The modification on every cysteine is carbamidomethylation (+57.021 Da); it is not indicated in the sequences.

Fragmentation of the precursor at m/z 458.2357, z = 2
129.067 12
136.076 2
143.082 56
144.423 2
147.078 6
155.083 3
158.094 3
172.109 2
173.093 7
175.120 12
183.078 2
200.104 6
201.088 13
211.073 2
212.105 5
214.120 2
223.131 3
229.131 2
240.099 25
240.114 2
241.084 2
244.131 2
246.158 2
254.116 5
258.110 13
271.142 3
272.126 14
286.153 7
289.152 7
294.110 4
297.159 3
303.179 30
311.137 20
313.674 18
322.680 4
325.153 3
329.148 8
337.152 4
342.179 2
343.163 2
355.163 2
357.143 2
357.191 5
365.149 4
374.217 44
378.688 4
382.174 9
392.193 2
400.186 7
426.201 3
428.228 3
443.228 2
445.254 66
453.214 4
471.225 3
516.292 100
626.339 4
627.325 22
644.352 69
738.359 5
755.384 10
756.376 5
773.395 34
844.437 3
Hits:
1) AAEQAAAGAR (confidence 99%)
Calculated mass: 914.4570 Da
Precursor mass error: -0.2 ppm
Bond coverage: 9 of 9
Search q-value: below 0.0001
Protein: Ribosome-binding protein 1-like isoform X1 (LOC113504836, A0A7E5WSG9)
Order not shown by the fragments: none
Marked peaks: 129.07 -> internal AG | 143.08 -> b2+ | 158.09 -> y1-NH3+ | 172.11 -> internal QA-CO | 173.09 -> internal AE-CO | 175.12 -> y1+ | 183.08 -> internal AE-H2O | 200.10 -> internal QA | 201.09 -> internal AE | 214.12 -> internal AAA | 223.13 -> y5++ | 229.13 -> y2-NH3+ | 240.10 -> internal EQ-H2O | 244.13 -> a3+ | 246.16 -> y2+ | 254.12 -> b3-H2O+ | 258.11 -> internal EQ | 271.14 -> internal QAA | 272.13 -> b3+ | 286.15 -> y3-NH3+ | 303.18 -> y3+ | 311.14 -> internal AEQ-H2O | 322.68 -> y7++ | 329.15 -> internal AEQ | 342.18 -> internal QAAA | 357.19 -> y4-NH3+ | 374.22 -> y4+ | 378.69 -> y8-NH3++ | 382.17 -> b4-H2O+ | 400.19 -> b4+ | 428.23 -> y5-NH3+ | 443.23 -> a5+ | 445.25 -> y5+ | 453.21 -> b5-H2O+ | 471.23 -> b5+ | 516.29 -> y6+ | 627.33 -> y7-NH3+ | 644.35 -> y7+ | 755.38 -> y8-H2O+ | 756.38 -> y8-NH3+ | 773.40 -> y8+ | 844.44 -> y9+

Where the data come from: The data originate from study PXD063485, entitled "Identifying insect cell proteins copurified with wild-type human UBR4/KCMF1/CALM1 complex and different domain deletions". The sample under study is from Trichoplusia ni. Sample conditions: strain: High Five cells; material: purified recombinant human UBR4/KCMF1/CALM1 complex with copurified insect proteins; extract: HisTrap affinity and size-exclusion purification. Digestion was done with trypsin. The mass spectrometer used was Orbitrap Exploris 480, with HCD as the fragmentation method.